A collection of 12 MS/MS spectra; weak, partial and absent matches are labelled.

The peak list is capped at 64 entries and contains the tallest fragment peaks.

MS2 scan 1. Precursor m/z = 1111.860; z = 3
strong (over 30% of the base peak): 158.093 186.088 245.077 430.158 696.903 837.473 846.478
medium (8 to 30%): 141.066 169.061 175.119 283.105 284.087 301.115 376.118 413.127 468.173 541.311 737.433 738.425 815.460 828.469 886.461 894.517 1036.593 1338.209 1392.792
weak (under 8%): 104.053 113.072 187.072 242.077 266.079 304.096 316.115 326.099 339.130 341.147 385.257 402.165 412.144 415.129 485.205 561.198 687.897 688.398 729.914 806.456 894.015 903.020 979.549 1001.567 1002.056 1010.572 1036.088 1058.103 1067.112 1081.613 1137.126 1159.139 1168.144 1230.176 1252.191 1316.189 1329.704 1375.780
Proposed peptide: NADEMGDSVSDLSQLPTT(ph)PTISTRPGPTPLR [high, 95%]
Elemental formula: C136H226N39O54PS
Theoretical neutral mass: 3332.5596 Da
Assignments: 696.903 (y13 2+) | 186.088 (b2) | 158.093 (a2) | 430.158 (b4) | 837.473 (y16-H3PO4 2+) | 245.077 (int(DE)) | 301.115 (b3) | 738.425 (y14-H3PO4 2+) | 175.119 (y1) | 541.311 (y10 2+) | 169.061 (b2-NH3) | 737.433 (y7) | 886.461 (y16 2+) | 283.105 (b3-H2O) | 284.087 (b3-NH3) | 376.118 (int(DEM)) | 1392.792 (y13) | 894.517 (y17-H3PO4 2+ 13C) | 1338.209 (y26-H3PO4 2+) | 413.127 (b4-NH3) | 1159.139 (y22-H3PO4 2+) | 1081.613 (y10) | 688.398 (y13-H2O 2+ 13C) | 894.015 (y17-H3PO4 2+) | 561.198 (b5) | 385.257 (y3) | 104.053 (imm. M) | 687.897 (y13-H2O 2+) | 316.115 (int(ADE)) | 304.096 (int(MGD)) | 187.072 (int(AD)) | 402.165 (a4) | 1058.103 (y20-H3PO4 2+) | 1375.780 (y13-NH3) | 1252.191 (y24-H3PO4 2+) | 1001.567 (y19-H3PO4 2+) | 412.144 (b4-H2O)

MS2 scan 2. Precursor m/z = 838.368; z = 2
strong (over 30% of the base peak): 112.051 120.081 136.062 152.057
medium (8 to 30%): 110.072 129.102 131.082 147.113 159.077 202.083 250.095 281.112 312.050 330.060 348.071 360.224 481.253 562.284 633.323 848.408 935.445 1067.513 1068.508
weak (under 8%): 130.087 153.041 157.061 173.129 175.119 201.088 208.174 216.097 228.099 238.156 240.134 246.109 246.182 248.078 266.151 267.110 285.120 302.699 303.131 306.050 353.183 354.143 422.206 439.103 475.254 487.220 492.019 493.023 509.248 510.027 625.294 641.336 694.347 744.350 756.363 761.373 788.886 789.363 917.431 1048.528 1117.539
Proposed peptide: SASNTS(ph)LSSQASDNVK [moderate, 65%]; alternatively SASNT(ph)SLSSQASDNVK [very low, 20%]
Too few site-determining ions to place the modification firmly.
Assignments, assuming the first: 935.445 (y9) | 159.077 (b2) | 562.284 (y5) | 848.408 (y8) | 129.102 (y1-H2O) | 633.323 (y6) | 131.082 (a2) | 147.113 (y1) | 360.224 (y3) | 246.182 (y2) | 228.099 (b3-H2O) | 303.131 (int(SNT)) | 246.109 (b3) | 475.254 (y4) | 130.087 (y1-NH3) | 285.120 (int(SNT-H2O)) | 744.350 (y7-NH3) | 1048.528 (y10) | 1117.539 (y11-H3PO4) | 761.373 (y7) | 917.431 (y9-H2O)

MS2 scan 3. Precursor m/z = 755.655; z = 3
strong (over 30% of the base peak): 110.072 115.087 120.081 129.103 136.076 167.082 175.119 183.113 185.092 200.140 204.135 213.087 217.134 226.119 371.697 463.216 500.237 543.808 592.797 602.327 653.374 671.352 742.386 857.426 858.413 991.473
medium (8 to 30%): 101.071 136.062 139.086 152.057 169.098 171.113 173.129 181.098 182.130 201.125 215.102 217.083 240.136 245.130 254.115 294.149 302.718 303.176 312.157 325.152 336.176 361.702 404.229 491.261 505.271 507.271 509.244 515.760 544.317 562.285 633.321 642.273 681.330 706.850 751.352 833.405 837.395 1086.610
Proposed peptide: ETVDTNPFPSS(ph)AVAS(ph)PTTAGR [low, 40%]; alternatively ETVDTNPFPS(ph)SAVAS(ph)PTTAGR [very low, 25%]; alternatively ET(ph)VDTNPFPSSAVAS(ph)PTTAGR [very low, 15%]; alternatively ETVDT(ph)NPFPSSAVAS(ph)PTTAGR [very low, 10%]
Too few site-determining ions to place the modification firmly.
Assignments, assuming the first: 742.386 (y8-H3PO4) | 175.119 (y1) | 602.327 (y6) | 120.081 (imm. F) | 371.697 (y8-H3PO4 2+) | 213.087 (b2-H2O) | 671.352 (y7-H3PO4) | 505.271 (y5) | 404.229 (y4) | 336.176 (y7-H3PO4 2+) | 303.176 (y3) | 312.157 (b3-H2O) | 642.273 (b6-H2O)

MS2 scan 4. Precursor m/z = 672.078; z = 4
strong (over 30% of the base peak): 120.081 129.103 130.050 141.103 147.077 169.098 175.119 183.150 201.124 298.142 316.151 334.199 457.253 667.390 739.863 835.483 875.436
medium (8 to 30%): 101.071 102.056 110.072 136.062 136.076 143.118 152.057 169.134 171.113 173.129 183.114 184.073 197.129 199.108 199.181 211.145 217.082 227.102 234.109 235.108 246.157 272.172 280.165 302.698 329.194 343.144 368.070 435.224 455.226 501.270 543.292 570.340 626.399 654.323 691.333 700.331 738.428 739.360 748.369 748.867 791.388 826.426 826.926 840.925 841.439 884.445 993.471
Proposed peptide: VTDFPTEDDRPSLPVT(ph)PAPIQGPR [very low, 35%]; alternatively VTDFPTEDDRPS(ph)LPVTPAPIQGPR [very low, 30%]; alternatively VTDFPT(ph)EDDRPSLPVTPAPIQGPR [very low, 25%]
Too few site-determining ions to place the modification firmly.
Assignments, assuming the first: 667.390 (y6) | 835.483 (y8) | 120.081 (imm. F) | 334.199 (y6 2+) | 316.151 (b3) | 175.119 (y1) | 457.253 (y4) | 201.124 (b2) | 298.142 (b3-H2O) | 173.129 (a2) | 272.172 (y2) | 329.194 (y3) | 101.071 (imm. Q) | 570.340 (y5) | 102.056 (imm. E) | 738.428 (y7) | 183.114 (b2-H2O)

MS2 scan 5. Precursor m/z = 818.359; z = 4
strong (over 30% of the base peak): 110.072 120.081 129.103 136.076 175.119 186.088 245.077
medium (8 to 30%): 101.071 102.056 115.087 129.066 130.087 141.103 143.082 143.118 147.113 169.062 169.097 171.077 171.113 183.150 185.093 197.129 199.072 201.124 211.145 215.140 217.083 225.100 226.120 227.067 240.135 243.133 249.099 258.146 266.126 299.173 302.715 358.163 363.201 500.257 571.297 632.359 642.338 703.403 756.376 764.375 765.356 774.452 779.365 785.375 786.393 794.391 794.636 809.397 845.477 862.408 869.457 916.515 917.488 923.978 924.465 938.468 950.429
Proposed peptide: GQLEEQHQPIALHS(ph)QSSM(ox)HS(ph)LNAAHTSR [very low, 25%]; alternatively GQLEEQHQPIALHSQSS(ph)M(ox)HS(ph)LNAAHTSR [very low, 20%]; alternatively GQLEEQHQPIALHSQS(ph)SM(ox)HS(ph)LNAAHTSR [very low, 15%]; alternatively GQLEEQHQPIALHS(ph)QSS(ph)M(ox)HSLNAAHTSR [very low, 10%]; alternatively anything else [very low, 30%]
Too few site-determining ions to place the modification firmly.
Assignments, assuming the first: 110.072 (imm. H) | 186.088 (b2) | 175.119 (y1) | 169.062 (b2-NH3) | 756.376 (y7) | 101.071 (imm. Q) | 571.297 (y5) | 299.173 (b3) | 938.468 (y9-H3PO4) | 642.338 (y6) | 500.257 (y4) | 950.429 (b8) | 102.056 (imm. E) | 363.201 (y3) | 869.457 (y8)

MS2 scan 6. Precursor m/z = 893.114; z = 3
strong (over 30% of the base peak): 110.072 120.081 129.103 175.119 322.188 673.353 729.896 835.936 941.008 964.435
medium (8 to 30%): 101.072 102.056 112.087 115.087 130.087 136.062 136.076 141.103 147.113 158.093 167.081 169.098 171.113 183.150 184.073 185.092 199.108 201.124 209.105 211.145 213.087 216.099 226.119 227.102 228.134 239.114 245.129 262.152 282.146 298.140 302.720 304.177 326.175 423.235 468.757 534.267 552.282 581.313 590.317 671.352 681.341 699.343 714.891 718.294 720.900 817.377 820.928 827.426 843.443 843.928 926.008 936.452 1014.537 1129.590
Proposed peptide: IAHTEFPIPDIPSPQPPARPSS(ph)SR [low, 45%]; alternatively IAHTEFPIPDIPSPQPPARPS(ph)SSR [very low, 30%]; alternatively IAHTEFPIPDIPS(ph)PQPPARPSSSR [very low, 20%]; alternatively IAHTEFPIPDIPSPQPPARPSSS(ph)R [very low, 5%]
Too few site-determining ions to place the modification firmly.
Assignments, assuming the first: 110.072 (imm. H) | 120.081 (imm. F) | 729.896 (y14-H3PO4 2+) | 175.119 (y1) | 322.188 (b3) | 835.936 (y16-H3PO4 2+) | 941.008 (y18-H3PO4 2+) | 673.353 (y13-H3PO4 2+) | 183.150 (int(PI-CO)) | 213.087 (int(PD)) | 699.343 (b6) | 552.282 (b5) | 239.114 (int(HT)) | 226.119 (int(PQ)) | 1014.537 (y19-H3PO4 2+) | 262.152 (y2) | 423.235 (b4) | 101.072 (imm. Q) | 211.145 (int(PI)) | 185.092 (int(PS)) | 167.081 (int(PS-H2O)) | 534.267 (b5-H2O) | 681.341 (b6-H2O) | 102.056 (imm. E) | 209.105 (int(AH)) | 468.757 (y9-H3PO4 2+) | 169.098 (int(PA)) | 581.313 (y11-H3PO4 2+) | 112.087 (imm. R-NH3) | 245.129 (y2-NH3) | 304.177 (b3-H2O) | 141.103 (int(PA-CO)) | 671.352 (y6-H3PO4) | 158.093 (y1-NH3) | 282.146 (int(PSP)) | 1129.590 (y21-H3PO4 2+)

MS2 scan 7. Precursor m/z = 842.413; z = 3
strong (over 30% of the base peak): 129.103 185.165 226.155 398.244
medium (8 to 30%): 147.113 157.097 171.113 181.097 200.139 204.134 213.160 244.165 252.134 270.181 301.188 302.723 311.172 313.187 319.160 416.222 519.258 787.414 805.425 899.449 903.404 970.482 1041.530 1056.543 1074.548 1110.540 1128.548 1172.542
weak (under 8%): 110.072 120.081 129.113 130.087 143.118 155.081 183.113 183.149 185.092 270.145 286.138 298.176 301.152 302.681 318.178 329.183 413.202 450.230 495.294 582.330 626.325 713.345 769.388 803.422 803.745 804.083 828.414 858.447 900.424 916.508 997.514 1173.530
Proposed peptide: KAESPLSDAAASPKPTAPGPSS(ph)PGPK [moderate, 75%]; alternatively KAESPLSDAAASPKPTAPGPS(ph)SPGPK [very low, 25%]
Too few site-determining ions to place the modification firmly.
Assignments, assuming the first: 129.103 (y1-H2O) | 226.155 (y2-H2O) | 398.244 (y4) | 903.404 (y9) | 805.425 (y9-H3PO4) | 244.165 (y2) | 1128.548 (b12) | 1041.530 (b11) | 200.139 (b2) | 1172.542 (y12) | 416.222 (b4) | 1074.548 (y12-H3PO4) | 313.187 (int(SPK)) | 252.134 (int(PGP)) | 147.113 (y1) | 970.482 (b10) | 899.449 (b9) | 301.188 (y3) | 1110.540 (b12-H2O) | 311.172 (b3-H2O) | 769.388 (y16-H2O 2+) | 329.183 (b3) | 413.202 (int(PLSD)) | 183.113 (b2-NH3) | 270.145 (int(PTA)) | 450.230 (b9 2+) | 495.294 (int(PKPTA)) | 298.176 (int(SPL)) | 130.087 (y1-NH3) | 301.152 (int(AAAS)) | 828.414 (b8) | 803.422 (b17-NH3 2+)

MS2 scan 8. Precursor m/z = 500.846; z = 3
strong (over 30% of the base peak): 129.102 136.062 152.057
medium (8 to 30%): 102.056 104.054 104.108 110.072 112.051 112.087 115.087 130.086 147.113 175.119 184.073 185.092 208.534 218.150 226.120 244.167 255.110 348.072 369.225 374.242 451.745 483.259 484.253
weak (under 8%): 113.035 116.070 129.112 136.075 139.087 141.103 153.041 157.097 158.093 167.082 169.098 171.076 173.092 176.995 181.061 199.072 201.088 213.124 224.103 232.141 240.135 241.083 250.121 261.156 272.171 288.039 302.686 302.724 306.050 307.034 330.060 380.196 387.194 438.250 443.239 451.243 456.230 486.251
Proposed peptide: EDMST(ph)PSHS(ph)PPR [low, 40%]; alternatively EDMS(ph)TPSHS(ph)PPR [very low, 30%]; alternatively EDMST(ph)PS(ph)HSPPR [very low, 5%]; alternatively anything else [very low, 25%]
Too few site-determining ions to place the modification firmly.
Assignments, assuming the first: 175.119 (y1) | 104.054 (imm. M) | 102.056 (a1) | 110.072 (imm. H) | 369.225 (y3) | 112.087 (imm. R-NH3) | 158.093 (y1-NH3) | 380.196 (y7-H3PO4 2+) | 272.171 (y2) | 438.250 (y4-H3PO4) | 129.112 (imm. R)

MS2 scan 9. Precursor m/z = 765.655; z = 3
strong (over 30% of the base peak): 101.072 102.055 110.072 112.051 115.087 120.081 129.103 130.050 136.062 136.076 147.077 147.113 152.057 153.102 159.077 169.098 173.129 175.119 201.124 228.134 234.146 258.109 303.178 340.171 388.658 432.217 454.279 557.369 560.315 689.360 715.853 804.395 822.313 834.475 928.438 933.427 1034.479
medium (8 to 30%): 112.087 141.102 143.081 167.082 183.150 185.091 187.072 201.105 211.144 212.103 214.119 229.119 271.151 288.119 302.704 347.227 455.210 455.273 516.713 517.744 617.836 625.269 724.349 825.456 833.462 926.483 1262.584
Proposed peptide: RNS(ph)DTS(ph)VLDLTEDEKEQR [low, 60%]; alternatively RNS(ph)DT(ph)SVLDLTEDEKEQR [very low, 25%]; alternatively RNSDT(ph)S(ph)VLDLTEDEKEQR [very low, 15%]
Too few site-determining ions to place the modification firmly.
Assignments, assuming the first: 175.119 (y1) | 303.178 (y2) | 1034.479 (y8) | 933.427 (y7) | 804.395 (y6) | 689.360 (y5) | 102.055 (imm. E) | 340.171 (b3-H3PO4) | 822.313 (b7-H3PO4) | 432.217 (y3) | 560.315 (y4) | 101.072 (imm. Q) | 271.151 (b2) | 517.744 (y8 2+) | 1262.584 (y10) | 112.087 (imm. R-NH3)

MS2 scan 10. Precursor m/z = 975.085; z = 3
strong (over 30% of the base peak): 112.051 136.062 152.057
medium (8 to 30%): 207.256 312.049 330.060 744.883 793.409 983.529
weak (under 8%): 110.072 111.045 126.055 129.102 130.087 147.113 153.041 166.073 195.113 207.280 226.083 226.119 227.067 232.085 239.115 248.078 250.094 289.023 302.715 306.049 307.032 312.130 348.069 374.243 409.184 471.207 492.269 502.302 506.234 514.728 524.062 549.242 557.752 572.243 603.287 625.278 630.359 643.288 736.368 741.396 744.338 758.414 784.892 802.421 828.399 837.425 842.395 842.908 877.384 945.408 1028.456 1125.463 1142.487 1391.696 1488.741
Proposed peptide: TMTHTATSNT(ph)NPPPS(ph)NQPQQQQGGIK [moderate, 75%]; alternatively TMTHTATS(ph)NTNPPPS(ph)NQPQQQQGGIK [very low, 20%]
Too few site-determining ions to place the modification firmly.
Assignments, assuming the first: 793.409 (y15-H3PO4 2+) | 983.529 (y9) | 744.883 (y14-H3PO4 2+) | 374.243 (y4) | 492.269 (y9 2+) | 1142.487 (b11-H3PO4) | 147.113 (y1) | 129.102 (y1-H2O) | 572.243 (b5) | 643.288 (b6) | 842.395 (y15 2+) | 1391.696 (y13-H3PO4) | 110.072 (imm. H) | 625.278 (b6-H2O) | 130.087 (y1-NH3) | 1028.456 (b10-H3PO4) | 471.207 (b4) | 502.302 (y5) | 945.408 (b9) | 758.414 (y7) | 744.338 (b7) | 630.359 (y6) | 1488.741 (y14-H3PO4) | 514.728 (b10-H3PO4 2+) | 741.396 (y7-NH3)

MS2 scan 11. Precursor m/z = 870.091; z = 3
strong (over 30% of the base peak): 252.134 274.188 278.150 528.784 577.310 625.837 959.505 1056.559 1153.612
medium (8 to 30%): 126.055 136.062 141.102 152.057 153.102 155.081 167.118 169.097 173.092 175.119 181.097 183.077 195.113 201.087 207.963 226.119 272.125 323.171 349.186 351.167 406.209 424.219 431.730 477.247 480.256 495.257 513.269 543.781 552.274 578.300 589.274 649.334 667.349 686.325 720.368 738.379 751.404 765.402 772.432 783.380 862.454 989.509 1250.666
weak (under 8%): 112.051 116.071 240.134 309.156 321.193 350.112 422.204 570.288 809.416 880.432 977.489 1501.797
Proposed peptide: EAAPAGPTATAAPAT(ph)PPPPPPAHADVR [very high, 99%]
Elemental formula: C112H175N32O38P
Theoretical neutral mass: 2607.2483 Da
Assignments: 274.188 (y2) | 1056.559 (y10) | 528.784 (y10 2+) | 1153.612 (y11) | 959.505 (y9) | 577.310 (y11 2+) | 625.837 (y12 2+) | 480.256 (y9 2+) | 1250.666 (y12) | 862.454 (y8) | 226.119 (int(PAG)) | 201.087 (b2) | 431.730 (y8 2+) | 169.097 (int(AP)) | 495.257 (int(PAGPTA)) | 667.349 (y13-H3PO4 2+) | 173.092 (a2) | 195.113 (y3 2+) | 141.102 (int(AP-CO)) | 765.402 (y7) | 175.119 (y1) | 589.274 (int(PPAHAD)) | 272.125 (b3) | 513.269 (int(PTATAA)) | 424.219 (int(PAGPT)) | 351.167 (b4-H2O) | 183.077 (b2-H2O) | 323.171 (int(PAGP)) | 751.404 (y15-H3PO4 2+) | 155.081 (int(GP)) | 350.112 (int(PAT(ph))) | 240.134 (int(AAP)) | 1501.797 (y15-H3PO4) | 422.204 (b5-H2O)

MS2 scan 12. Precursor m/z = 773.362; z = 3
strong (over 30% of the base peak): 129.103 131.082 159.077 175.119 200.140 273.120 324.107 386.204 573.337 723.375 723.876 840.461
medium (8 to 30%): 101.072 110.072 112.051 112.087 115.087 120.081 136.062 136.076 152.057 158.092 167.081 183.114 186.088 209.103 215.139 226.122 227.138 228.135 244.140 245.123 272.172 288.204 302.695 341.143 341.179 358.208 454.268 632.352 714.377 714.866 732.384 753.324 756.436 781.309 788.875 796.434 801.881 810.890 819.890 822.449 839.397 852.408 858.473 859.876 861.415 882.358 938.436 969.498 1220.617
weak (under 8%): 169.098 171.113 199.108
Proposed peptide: SANLITPQDSSHEPTS(ph)PTSLR [high, 85%]; alternatively SANLITPQDSSHEPT(ph)SPTSLR [very low, 10%]
Too few site-determining ions to place the modification firmly.
Elemental formula: C93H153N28O39P
Theoretical neutral mass: 2317.0587 Da
Assignments, assuming the first: 273.120 (b3) | 573.337 (y5) | 175.119 (y1) | 386.204 (b4) | 159.077 (b2) | 131.082 (a2) | 840.461 (y8-H3PO4) | 358.208 (y3-NH3) | 938.436 (y8) | 110.072 (imm. H) | 810.890 (y15-H3PO4 2+) | 112.087 (imm. R-NH3) | 101.072 (imm. Q) | 245.123 (a3) | 859.876 (y15 2+) | 288.204 (y2) | 861.415 (y16-H3PO4 2+) | 158.092 (y1-NH3) | 969.498 (y9-H3PO4)

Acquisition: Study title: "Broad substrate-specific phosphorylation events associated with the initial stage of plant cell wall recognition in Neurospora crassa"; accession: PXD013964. Sample from Neurospora crassa. Digested with trypsin. What were the spectra measured on? Q Exactive.